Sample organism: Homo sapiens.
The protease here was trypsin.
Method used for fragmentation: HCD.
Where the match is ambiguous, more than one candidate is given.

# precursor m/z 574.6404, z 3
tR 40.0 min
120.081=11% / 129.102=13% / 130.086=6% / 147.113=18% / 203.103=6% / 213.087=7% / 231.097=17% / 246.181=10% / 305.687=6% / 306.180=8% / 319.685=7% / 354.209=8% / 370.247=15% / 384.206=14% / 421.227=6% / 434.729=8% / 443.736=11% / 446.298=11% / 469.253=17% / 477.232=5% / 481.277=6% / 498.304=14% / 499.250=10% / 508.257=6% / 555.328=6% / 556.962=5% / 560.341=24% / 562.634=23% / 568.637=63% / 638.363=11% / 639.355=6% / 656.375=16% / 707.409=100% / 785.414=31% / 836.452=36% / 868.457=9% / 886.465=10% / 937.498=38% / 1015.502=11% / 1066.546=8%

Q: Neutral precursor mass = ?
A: 1720.899 Da, calculated as (m/z − 1.00728) × 3.

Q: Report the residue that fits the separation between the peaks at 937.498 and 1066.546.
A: Observed difference: 129.048. Matching residue: glutamate (E). Residue mass: 129.043.

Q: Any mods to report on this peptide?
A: Negative.

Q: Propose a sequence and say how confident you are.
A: KQIQGTETEFNSLVK - 0.99

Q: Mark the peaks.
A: 707.409 = y_6 | 568.637 = prec-18(3+) | 937.498 = y_8 | 836.452 = y_7 | 785.414 = b_7 | 560.341 = y_5 | 147.113 = y_1 | 231.097 = int(TE) | 469.253 = y_8(2+) | 656.375 = b_6 | 370.247 = b_3 | 498.304 = b_4 | 384.206 = b_7-18(2+) | 129.102 = y_1-18 | 638.363 = b_6-18 | 446.298 = y_4 | 443.736 = b_8(2+) | 120.081 = b_2-18(2+) | 1015.502 = b_9 | 499.250 = b_9-18(2+) | 246.181 = y_2 | 886.465 = b_8 | 868.457 = b_8-18 | 434.729 = b_8-18(2+) | 1066.546 = y_9 | 354.209 = y_6(2+) | 213.087 = int(TE-18) | 319.685 = b_6-18(2+) | 555.328 = b_5 | 639.355 = b_6-17 | 203.103 = int(TE-28) | 130.086 = y_1-17 | 508.257 = b_9(2+) | 481.277 = b_4-17

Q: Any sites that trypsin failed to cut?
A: 1: after K1.

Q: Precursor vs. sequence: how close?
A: Calculated m/z: 574.6405; error: -0.1 ppm.

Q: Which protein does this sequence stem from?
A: eIF-2-alpha kinase GCN2 (EIF2AK4, Q9P2K8), residues 338 to 352.